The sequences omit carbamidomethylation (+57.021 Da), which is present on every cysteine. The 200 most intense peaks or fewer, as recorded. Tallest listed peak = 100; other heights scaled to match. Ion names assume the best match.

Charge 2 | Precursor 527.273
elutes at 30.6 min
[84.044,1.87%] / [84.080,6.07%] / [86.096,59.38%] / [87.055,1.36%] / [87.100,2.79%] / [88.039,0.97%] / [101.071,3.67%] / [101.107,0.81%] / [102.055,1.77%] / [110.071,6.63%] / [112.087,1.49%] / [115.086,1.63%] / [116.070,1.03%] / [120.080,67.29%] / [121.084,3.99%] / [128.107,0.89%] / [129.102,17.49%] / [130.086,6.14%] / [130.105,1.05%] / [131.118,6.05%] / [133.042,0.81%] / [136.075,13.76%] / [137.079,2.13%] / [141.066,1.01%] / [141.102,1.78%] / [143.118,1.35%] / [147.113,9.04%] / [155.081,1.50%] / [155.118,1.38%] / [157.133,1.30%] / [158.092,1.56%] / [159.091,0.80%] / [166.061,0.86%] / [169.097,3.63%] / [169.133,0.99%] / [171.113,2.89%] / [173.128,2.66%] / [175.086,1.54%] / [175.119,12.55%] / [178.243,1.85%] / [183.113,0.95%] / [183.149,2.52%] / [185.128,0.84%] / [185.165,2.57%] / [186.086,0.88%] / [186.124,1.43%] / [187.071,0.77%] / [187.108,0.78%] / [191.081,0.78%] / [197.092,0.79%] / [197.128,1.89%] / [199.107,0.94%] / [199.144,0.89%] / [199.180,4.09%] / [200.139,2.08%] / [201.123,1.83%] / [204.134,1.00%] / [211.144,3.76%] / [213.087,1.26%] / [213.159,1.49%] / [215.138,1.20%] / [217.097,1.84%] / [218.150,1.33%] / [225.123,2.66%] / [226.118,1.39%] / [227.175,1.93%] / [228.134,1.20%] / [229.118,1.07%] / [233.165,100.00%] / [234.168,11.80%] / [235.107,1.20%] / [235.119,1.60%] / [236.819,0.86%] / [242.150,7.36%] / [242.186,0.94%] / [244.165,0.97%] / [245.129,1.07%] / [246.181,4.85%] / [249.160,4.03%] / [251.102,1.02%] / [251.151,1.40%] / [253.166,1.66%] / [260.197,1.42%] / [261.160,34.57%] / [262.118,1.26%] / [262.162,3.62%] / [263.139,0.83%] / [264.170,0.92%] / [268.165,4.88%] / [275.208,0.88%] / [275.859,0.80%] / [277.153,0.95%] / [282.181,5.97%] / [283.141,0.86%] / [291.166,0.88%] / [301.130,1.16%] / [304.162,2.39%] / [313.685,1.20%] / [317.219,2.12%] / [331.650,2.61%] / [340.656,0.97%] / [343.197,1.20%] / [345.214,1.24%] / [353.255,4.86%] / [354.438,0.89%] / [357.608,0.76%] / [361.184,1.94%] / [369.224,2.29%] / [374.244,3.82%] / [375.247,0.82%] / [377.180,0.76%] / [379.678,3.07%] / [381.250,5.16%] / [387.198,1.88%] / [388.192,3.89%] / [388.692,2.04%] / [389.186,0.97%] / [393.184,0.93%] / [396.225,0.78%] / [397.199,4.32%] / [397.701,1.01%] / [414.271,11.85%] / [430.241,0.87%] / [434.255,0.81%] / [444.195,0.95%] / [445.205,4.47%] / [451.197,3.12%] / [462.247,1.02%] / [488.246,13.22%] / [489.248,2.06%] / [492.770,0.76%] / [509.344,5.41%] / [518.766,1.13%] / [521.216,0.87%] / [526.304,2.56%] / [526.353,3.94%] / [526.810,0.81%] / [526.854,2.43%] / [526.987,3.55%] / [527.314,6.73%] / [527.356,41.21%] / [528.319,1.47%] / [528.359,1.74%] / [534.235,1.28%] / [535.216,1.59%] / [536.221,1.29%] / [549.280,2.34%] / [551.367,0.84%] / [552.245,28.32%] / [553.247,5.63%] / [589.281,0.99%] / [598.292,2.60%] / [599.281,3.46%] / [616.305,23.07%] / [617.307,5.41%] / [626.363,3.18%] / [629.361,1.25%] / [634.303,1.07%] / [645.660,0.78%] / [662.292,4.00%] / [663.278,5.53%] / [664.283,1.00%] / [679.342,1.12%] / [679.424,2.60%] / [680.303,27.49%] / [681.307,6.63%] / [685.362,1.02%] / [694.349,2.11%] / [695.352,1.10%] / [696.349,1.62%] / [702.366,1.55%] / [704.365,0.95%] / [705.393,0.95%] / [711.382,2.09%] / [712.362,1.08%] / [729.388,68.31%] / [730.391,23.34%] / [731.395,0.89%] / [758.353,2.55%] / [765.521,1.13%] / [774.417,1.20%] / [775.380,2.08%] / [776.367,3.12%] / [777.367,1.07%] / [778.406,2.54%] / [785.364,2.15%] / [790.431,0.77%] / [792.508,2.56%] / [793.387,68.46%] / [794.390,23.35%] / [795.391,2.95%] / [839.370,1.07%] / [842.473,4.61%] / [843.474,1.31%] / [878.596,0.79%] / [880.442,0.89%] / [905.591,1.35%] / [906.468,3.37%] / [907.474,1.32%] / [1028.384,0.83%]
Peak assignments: 175.119 = y1 | 304.162 = y2 | 451.197 = y3 | 552.245 = y4 | 680.303 = y5 | 340.656 = y5^2 | 793.387 = y6 | 397.199 = y6^2 | 906.468 = y7 | 261.160 = b2 | 374.244 = b3 | 158.092 = y1-NH3 | 387.198 = y3-CH4SO | 488.246 = y4-CH4SO | 534.235 = y4-H2O | 535.216 = y4-NH3 | 616.305 = y5-CH4SO | 662.292 = y5-H2O | 663.278 = y5-NH3 | 331.650 = y5-H2O^2 | 729.388 = y6-CH4SO | 775.380 = y6-H2O | 776.367 = y6-NH3 | 388.192 = y6-H2O^2 | 842.473 = y7-CH4SO | 233.165 = a2 | 199.180 = int IL-CO | 227.175 = int IL | 242.150 = int LQ | 343.197 = int LQT | 84.044 = immonium E-H2O | 86.096 = immonium L/I | 101.071 = immonium Q | 102.055 = immonium E | 112.087 = immonium R-NH3 | 120.080 = immonium F | 87.100 = immonium L/I isotope | 121.084 = immonium F isotope | 234.168 = a2 isotope | 262.162 = b2 isotope | 375.247 = b3 isotope | 388.692 = y6-H2O^2 isotope | 397.701 = y6^2 isotope | 489.248 = y4-CH4SO isotope | 553.247 = y4 isotope | 617.307 = y5-CH4SO isotope | 664.283 = y5-NH3 isotope | 681.307 = y5 isotope | 730.391 = y6-CH4SO isotope | 731.395 = y6-CH4SO 2nd isotope | 777.367 = y6-NH3 isotope | 794.390 = y6 isotope | 795.391 = y6 2nd isotope | 843.474 = y7-CH4SO isotope | 907.474 = y7 isotope
Proposed sequence: FILQTM[Oxidation]ER [firm]
Elemental formula: C46H76N12O14S
Monoisotopic mass: 1052.5325 Da
Explained intensity: 66%
Backbone bonds with an ion: 7 of 7
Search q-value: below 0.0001
Precursor neutral mass: 1052.531 Da

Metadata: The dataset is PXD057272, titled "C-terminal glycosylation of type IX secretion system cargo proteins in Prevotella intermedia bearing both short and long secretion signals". Sample from Prevotella intermedia ATCC 25611 = DSM 20706. Conditions of this sample: strain: ATCC 25611; medium: brain-heart infusion and tryptic soy broth with hemin, vitamin K and cysteine; time: 24 h growth. Proteolysis: trypsin. The data come from Orbitrap Fusion Lumos.